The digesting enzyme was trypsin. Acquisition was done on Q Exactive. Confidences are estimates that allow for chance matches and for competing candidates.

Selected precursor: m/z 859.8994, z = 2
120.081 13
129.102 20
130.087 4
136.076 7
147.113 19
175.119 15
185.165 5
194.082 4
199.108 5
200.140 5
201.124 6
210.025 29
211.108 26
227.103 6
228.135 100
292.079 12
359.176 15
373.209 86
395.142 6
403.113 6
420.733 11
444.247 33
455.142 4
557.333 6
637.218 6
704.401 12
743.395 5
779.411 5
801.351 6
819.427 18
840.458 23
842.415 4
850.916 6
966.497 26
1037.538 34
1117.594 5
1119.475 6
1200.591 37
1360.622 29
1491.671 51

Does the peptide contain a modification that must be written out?
Yes; carbamidomethylation on C4.

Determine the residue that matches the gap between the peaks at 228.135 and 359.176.
Taking the difference yields 131.041, in agreement with methionine (M), residue mass 131.040.

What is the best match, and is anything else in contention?
VQMC(cam)YAFDFLAPEK (very high)

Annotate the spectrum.
228.135 b2
373.209 y3
1491.671 y12
1200.591 y10
1037.538 y9
444.247 y4
1360.622 y11
966.497 y8
211.108 b2-NH3
129.102 y1-H2O
147.113 y1
819.427 y7
359.176 b3
120.081 F immonium
704.401 y6
292.079 MC(cam) internal
136.076 Y immonium
227.103 PE internal
557.333 y5
395.142 C(cam)YA internal
199.108 PE-CO internal
200.140 a2
130.087 y1-NH3
455.142 MC(cam)Y internal